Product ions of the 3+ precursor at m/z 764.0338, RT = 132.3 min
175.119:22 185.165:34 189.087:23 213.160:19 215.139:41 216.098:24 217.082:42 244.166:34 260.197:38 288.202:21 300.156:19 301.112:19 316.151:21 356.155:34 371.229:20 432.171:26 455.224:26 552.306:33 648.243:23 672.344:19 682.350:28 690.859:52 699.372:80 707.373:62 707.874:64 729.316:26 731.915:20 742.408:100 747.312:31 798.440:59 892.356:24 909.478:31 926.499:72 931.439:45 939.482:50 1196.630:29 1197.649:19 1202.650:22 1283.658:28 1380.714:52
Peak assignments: y(2) 260.197, y(4) 552.306, y(5) 699.372, y(6) 798.440, y(7) 926.499, y(10) 1196.630, y(11) 1283.658, y(12) 1380.714, y(12)^2+ 690.859, b(2) 217.082, b(4) 432.171, b(6) 648.243, b(7) 747.312, y(3)-18 371.229, y(5)-17 682.350, y(7)-17 909.478, a(2) 189.087, SQ internal 216.098, TDV internal 316.151, PSGN internal 356.155, PSGNV internal 455.224
Proposed peptide: DTSQTDVYPSGNVQVFYELK - 99%
Mods: none; Theoretical neutral mass: 2289.0801 Da; Matched intensity: 54%; Cleavages seen: 12 of 19; From protein: Outer membrane protein c (oprC, O66812); Species: Aquifex aeolicus; Observed mass: 2289.080 Da

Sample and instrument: The sample material stems from Aquifex aeolicus. Sample conditions: strain: VF5; material: cells; medium: SME mineral medium with thiosulfate under H2/CO2; time: late exponential phase; extract: total protein extract (5% SDS), S-Trap digestion. The digesting enzyme was trypsin. Spectra from Q Exactive, fragmentation method HCD.